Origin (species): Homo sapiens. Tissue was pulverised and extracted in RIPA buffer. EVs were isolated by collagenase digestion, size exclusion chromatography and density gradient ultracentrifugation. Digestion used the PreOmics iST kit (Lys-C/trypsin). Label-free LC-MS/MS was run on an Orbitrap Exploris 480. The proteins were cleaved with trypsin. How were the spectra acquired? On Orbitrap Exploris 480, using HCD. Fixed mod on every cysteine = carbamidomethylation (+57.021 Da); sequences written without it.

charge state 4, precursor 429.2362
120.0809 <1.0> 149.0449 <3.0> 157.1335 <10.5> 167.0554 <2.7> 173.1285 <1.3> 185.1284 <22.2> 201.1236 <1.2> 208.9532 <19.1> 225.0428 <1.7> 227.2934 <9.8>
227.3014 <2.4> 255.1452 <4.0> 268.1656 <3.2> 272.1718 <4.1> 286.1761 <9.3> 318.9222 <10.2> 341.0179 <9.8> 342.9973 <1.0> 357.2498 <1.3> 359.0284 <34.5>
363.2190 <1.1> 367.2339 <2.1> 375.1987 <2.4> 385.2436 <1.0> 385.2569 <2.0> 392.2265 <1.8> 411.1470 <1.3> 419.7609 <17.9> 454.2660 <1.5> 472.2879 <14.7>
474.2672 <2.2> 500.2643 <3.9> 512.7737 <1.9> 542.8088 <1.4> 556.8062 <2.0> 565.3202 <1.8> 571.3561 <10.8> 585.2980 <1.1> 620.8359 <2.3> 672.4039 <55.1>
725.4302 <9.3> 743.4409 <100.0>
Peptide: LRRELDESLQVAER
How sure: probable, 90%
Explained intensity: 4%
Bond coverage: 5 of 13
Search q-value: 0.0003
Protein match: Clusterin (CLU, P10909)
Position in protein: 323-336
Residues the ladder does not order: L1-D6, E7-S8, A12-R14
Ion assignments: 500.2643: b8²⁺; 375.1987: y3; 620.8359: b10²⁺; 474.2672: y4; 556.8062: b9²⁺; 392.2265: b6²⁺; 585.2980: y5-NH3